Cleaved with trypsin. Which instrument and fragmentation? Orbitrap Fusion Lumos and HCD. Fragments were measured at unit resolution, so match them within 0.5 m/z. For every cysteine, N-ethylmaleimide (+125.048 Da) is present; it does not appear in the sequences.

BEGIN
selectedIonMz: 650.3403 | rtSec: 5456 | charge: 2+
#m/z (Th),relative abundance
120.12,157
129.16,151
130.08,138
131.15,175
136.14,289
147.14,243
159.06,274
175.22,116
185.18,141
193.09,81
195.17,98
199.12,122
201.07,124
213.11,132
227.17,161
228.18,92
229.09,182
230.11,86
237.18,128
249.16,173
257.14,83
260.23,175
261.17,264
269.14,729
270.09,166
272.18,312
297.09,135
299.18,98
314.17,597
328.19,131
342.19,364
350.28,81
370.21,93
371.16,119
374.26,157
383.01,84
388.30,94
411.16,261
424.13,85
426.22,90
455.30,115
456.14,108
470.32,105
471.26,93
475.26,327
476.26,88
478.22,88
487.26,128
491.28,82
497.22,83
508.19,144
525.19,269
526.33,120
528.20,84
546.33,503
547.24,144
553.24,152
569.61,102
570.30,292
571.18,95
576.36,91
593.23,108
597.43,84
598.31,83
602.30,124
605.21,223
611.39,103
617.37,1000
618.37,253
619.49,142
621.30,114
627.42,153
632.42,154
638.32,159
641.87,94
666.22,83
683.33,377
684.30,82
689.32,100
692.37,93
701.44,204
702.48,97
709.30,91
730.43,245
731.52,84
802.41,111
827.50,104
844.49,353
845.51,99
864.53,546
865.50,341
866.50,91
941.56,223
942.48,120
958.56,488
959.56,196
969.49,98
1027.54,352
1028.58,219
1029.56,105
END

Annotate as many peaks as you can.
y1: 147.14
y2: 260.23
y3: 388.30
y4: 475.26
y5: 546.33
y6: 617.37
y7: 730.43
y8: 844.49
y9: 958.56
b2: 342.19
b4: 570.30
b5: 683.33
y3-H2O: 370.21
y8-NH3: 827.50
y9-NH3: 941.56
b4-NH3: 553.24
a1: 201.07
a2: 314.17
y4 13C: 476.26
y5 13C: 547.24
b4 13C: 571.18
y6 13C: 618.37
b5 13C: 684.30
y7 13C: 731.52
y8 13C: 845.51
y9-NH3 13C: 942.48
y9 13C: 959.56

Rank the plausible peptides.
CLNNLAASQLK, high, 99%